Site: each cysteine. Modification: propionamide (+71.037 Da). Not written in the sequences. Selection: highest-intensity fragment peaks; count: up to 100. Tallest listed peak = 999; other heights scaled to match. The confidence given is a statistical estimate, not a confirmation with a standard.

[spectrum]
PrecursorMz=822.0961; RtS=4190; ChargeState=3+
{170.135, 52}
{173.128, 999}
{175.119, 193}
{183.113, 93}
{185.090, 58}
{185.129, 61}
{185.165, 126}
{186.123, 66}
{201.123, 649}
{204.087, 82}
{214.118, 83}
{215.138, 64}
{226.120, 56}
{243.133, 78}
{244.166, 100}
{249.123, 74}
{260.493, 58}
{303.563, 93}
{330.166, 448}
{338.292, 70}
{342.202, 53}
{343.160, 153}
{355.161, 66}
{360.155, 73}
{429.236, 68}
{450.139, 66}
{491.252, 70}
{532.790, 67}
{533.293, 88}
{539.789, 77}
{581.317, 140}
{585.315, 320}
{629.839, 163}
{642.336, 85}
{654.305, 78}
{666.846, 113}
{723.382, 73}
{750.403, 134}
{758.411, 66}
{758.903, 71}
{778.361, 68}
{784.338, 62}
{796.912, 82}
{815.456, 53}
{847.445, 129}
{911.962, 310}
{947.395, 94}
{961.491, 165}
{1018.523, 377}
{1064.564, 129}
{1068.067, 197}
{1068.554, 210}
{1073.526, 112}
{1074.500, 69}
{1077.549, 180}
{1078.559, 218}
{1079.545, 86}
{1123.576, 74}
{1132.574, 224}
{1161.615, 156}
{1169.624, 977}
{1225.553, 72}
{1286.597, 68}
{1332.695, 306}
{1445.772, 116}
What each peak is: {"a2": 173.128, "y1": 175.119, "b2-H2O": 183.113, "internal GK": 186.123, "b2": 201.123, "internal VN": 214.118, "internal LE-CO": 215.138, "internal LE": 243.133, "internal TF": 249.123, "b3": 330.166, "internal LEV": 342.202, "internal EVN": 343.160, "b4": 429.236, "internal ETFL": 491.252, "y10++": 585.315, "b6": 642.336, "y11++": 666.846, "y12++": 723.382, "y6": 758.411, "y13++": 796.912, "y14++": 847.445, "y15++": 911.962, "y16++": 961.491, "y17++": 1018.523, "y18++": 1068.067, "y19-H2O++": 1123.576, "b10": 1132.574, "y10": 1169.624, "y11": 1332.695, "y12": 1445.772}
Rank 1: SLEVNVETFLYPGKENQELVR 99%
Mods: none
Calculated mass: 2463.2646 Da
Error: +0.8 ppm
Bond coverage: 12 of 20
Source protein: Nestin (NES, A0AAA9SDR8)
Residues: 648-668
Measured neutral mass: 2463.266 Da
Order not shown by the fragments: S1-L2, P12-E15, N16-V20

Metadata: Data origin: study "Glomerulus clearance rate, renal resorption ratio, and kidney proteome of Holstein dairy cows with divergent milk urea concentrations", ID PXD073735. The specimen is from Bos taurus. Conditions of this sample: strain: German Holstein; material: kidney cortex and medulla; medium: total mixed ration, 15% crude protein. The protein sample was treated with trypsin for digestion. Recorded on Q Exactive HF.